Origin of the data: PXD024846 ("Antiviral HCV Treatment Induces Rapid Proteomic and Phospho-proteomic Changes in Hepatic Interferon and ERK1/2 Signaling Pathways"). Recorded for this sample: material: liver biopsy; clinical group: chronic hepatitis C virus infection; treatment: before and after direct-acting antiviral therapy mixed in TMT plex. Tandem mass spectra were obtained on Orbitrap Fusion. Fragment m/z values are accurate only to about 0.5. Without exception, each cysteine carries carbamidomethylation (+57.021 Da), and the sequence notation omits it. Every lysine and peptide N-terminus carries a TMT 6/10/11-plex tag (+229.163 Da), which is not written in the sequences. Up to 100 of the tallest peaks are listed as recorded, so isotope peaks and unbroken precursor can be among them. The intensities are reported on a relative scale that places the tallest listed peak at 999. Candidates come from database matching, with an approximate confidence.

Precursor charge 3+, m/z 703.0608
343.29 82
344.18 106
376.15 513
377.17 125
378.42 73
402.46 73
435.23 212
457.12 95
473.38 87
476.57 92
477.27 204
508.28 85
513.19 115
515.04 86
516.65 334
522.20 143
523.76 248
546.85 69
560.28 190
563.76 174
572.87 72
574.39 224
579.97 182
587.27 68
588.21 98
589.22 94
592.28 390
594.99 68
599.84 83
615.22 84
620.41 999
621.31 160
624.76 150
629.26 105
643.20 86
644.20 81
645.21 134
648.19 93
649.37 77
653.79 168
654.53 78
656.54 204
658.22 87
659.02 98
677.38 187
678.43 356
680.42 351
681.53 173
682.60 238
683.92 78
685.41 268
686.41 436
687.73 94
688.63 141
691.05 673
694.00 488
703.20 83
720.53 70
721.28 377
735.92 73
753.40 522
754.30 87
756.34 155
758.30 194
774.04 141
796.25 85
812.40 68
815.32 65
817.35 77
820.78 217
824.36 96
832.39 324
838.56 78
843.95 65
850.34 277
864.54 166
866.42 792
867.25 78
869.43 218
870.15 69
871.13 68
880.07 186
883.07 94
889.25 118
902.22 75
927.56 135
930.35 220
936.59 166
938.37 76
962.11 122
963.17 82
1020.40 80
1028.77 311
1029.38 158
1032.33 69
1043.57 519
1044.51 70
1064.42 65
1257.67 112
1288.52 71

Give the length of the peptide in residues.
Residues: 14.

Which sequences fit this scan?
LPLS(ph)PIITLEEDTK
Confidence in the match: 99%
Not ruled out: -

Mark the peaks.
m/z 343.29: b1
m/z 376.15: y1
m/z 377.17: y1 iso1
m/z 473.38: b7-H3PO4++
m/z 477.27: y2
m/z 522.20: b7++
m/z 523.76: b8-H3PO4++ or y7-H2O++
m/z 563.76: b8-H2O++
m/z 572.87: b8++
m/z 592.28: y3
m/z 620.41: b9-H2O++
m/z 629.26: b9++
m/z 694.00: b10++
m/z 721.28: y4
m/z 758.30: b11++
m/z 850.34: y5
m/z 866.42: b13++
m/z 883.07: y13++
m/z 930.35: b6
m/z 1043.57: b7
m/z 1044.51: b7 iso1
m/z 1064.42: y7
m/z 1257.67: b9

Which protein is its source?
NHS-like protein 2 (NHSL2, Q5HYW2), residues 1031 to 1044.

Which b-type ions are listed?
b1, b6, b7, b8, b9, b10, b11 and b13.